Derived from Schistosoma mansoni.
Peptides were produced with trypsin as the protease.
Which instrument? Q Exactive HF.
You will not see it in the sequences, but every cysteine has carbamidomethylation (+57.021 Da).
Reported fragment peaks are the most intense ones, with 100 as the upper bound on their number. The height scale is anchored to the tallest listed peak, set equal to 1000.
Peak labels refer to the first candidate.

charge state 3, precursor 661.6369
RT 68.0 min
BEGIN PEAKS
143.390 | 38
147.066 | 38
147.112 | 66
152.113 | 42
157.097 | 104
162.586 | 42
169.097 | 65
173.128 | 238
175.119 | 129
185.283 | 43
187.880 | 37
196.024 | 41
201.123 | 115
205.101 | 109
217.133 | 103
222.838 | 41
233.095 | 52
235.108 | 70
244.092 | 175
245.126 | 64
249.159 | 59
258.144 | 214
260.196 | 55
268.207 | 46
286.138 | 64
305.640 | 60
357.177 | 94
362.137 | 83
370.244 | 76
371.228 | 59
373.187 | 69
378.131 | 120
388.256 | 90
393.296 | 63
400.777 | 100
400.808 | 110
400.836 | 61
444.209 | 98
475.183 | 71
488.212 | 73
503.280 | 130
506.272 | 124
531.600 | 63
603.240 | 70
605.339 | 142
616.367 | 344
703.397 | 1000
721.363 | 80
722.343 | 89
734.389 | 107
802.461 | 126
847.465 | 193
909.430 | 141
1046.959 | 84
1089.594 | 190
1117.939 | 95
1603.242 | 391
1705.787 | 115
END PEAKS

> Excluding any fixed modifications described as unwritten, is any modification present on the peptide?
The answer is no.

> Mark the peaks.
703.397: y6; 616.367: y5; 503.280: y4; 802.461: y7; 378.131: b3; 444.209: internal SLDQ; 357.177: internal LDQ; 388.256: y3; 370.244: y3-H2O; 488.212: internal DPFQ; 475.183: b4; 603.240: internal PFQDD; 235.108: a2; 373.187: internal PFQ; 147.112: y1; 371.228: y3-NH3; 260.196: y2

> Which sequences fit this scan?
FDDPFQDDSNVSLDQLK, 0.99
Probable co-eluting peptide: TMELIEVPFSR, charge 2, m/z 661.34; its peaks: 175.119: y1; 233.095: b2; 362.137: b3; 506.272: y4; 605.339: y5; 847.465: y7; 1089.594: y9